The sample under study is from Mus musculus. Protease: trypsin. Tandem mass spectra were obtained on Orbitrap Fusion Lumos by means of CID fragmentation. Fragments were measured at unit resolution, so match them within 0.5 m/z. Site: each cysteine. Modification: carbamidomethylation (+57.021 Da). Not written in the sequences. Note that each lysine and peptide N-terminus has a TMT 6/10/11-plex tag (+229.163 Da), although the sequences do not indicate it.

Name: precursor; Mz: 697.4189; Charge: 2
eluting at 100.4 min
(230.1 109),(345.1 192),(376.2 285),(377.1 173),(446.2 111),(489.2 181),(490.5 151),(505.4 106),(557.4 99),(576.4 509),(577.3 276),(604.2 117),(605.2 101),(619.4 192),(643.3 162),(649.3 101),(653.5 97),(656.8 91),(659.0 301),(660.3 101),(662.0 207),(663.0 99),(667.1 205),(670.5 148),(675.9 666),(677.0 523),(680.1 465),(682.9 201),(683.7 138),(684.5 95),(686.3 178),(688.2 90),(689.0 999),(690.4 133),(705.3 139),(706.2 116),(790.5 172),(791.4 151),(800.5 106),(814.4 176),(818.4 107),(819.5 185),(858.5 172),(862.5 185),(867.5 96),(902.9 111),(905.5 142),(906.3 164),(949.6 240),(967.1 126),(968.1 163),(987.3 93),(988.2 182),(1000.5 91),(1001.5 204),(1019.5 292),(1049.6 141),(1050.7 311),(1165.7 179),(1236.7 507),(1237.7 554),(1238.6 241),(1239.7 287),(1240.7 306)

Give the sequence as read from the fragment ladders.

The precursor's neutral mass is 1392.823 Da, given m/z 697.4189 and charge 2+.

The y-ion series, read from the C-terminus, with a start of 19.018 (water plus a proton):
y1 376.2: +357.2 = K(+229.16)
y2 489.2: +113.0 = L/I
y3 576.4: +87.2 = S
y5 790.5: +214.1 = possibly D + V, or L/I + T
y? 1049.6: +259.1 = possibly C(+57.02) + V, or M + Q
Delta (MH+ - last y): 344.2 = D with the terminal +229.16

From the N-terminus, the b series, with one proton (1.007) as its origin:
b1 345.1: +344.1 = D with the terminal +229.16
b2 446.2: +101.1 = T
b4 604.2: +158.0 = possibly A + S, or G + T
b5 705.3: +101.1 = T
b6 818.4: +113.1 = L/I
b7 905.5: +87.1 = S
Mass difference, last b ion to MH+ minus H2O: 470.3 = possibly K(+229.16) + L/I

These steps get as far as DT<gap 158.0>TLSLK, leaving the gaps open. L is written for L/I.

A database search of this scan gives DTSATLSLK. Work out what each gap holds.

The gap of 158.0 is SA, calculated 158.069.
Calculated mass 1392.823 Da; observed 1392.823 Da.

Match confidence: almost certain
Peak identities:
  376.2 y1 +K
  489.2 y2 +L
  576.4 y3 +S
  790.5 y5 +TL
  1049.6 y8 +TSA
  345.1 b1 +D
  446.2 b2 +T
  604.2 b4 +SA
  705.3 b5 +T
  818.4 b6 +L
  905.5 b7 +S
  800.5 b6-H2O
  1000.5 b8-H2O
  505.4 a3